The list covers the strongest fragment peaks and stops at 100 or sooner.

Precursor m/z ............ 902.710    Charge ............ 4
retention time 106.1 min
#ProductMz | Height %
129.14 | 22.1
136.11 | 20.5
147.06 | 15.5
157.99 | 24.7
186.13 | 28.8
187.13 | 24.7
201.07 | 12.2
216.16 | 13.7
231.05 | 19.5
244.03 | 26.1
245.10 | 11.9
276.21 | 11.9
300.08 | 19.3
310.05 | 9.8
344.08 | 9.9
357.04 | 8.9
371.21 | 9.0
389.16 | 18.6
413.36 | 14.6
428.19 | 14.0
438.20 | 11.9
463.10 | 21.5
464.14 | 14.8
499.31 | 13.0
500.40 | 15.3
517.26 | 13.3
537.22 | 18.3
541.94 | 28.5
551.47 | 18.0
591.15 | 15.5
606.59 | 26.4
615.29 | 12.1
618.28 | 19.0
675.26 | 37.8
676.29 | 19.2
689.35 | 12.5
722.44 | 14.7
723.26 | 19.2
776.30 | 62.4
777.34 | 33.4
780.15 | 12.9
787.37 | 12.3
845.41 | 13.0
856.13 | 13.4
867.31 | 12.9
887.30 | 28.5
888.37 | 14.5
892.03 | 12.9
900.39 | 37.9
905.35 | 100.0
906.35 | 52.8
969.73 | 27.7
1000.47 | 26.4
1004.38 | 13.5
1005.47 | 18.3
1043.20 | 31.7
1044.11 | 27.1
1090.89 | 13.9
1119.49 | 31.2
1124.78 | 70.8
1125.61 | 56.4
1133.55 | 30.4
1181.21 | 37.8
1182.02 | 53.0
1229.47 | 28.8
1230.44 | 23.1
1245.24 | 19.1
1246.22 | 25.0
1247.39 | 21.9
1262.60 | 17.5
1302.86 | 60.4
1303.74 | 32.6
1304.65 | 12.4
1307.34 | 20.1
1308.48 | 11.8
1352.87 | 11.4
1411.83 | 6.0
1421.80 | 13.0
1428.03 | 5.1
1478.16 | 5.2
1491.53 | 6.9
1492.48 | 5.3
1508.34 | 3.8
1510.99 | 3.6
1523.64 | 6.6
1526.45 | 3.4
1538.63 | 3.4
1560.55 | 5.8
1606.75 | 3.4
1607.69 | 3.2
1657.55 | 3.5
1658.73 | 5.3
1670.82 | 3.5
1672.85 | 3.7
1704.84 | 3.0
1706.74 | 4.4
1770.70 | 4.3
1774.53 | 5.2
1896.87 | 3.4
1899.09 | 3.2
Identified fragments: 147.06 (y1 +K); 389.16 (y3 +LE); 517.26 (y4 +Q); 618.28 (y5 +T); 675.26 (y6 +G); 776.30 (y7 +T); 905.35 (y8 +E); 1004.38 (y9 +V); 1119.49 (y10 +D); 1523.64 (y13 +YIQ); 1670.82 (y14 +F); 1133.55 (y19++); 300.08 (b3 +NAN); 463.10 (b4 +Y); 591.15 (b5 +K); 787.37 (b7 +PV); 900.39 (b8 +L); 500.40 (b9++ +V); 615.29 (b11++ +TE); 780.15 (b14++ +ITD); 969.73 (b17++ +ELH); 1043.20 (b18++ +F); 1124.78 (b19++ +Y); 1181.21 (b20++ +I); 1245.24 (b21++ +Q); 1302.86 (b22++ +D); 371.21 (y3-H2O); 887.30 (y8-H2O); 892.03 (b16-H2O++); 157.99 (a2); 722.44 (b13++ or y18+++); 1229.47 (b11 or y11-H2O); 136.11 (imm Y); 676.29 (y6 iso1); 777.34 (y7 iso1); 906.35 (y8 iso1)
Candidates, best first:
* NANYKPVLVTEITDELHFYIQDVETGTQLEK | almost certain
Mods: none
Chemical formula: C162H251N39O54
Backbone bonds with an ion: 22 of 30
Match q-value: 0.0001
Observed mass: 3606.811 Da

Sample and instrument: The material is from Xenopus laevis. Sample conditions: material: egg extract; extract: biotinylated H3.3 N-terminal tail peptide pull-down, streptavidin beads. The peptides result from digestion with trypsin. Fragmentation was carried out by HCD, with Orbitrap Fusion as the instrument. Fragment m/z values are accurate only to about 0.5.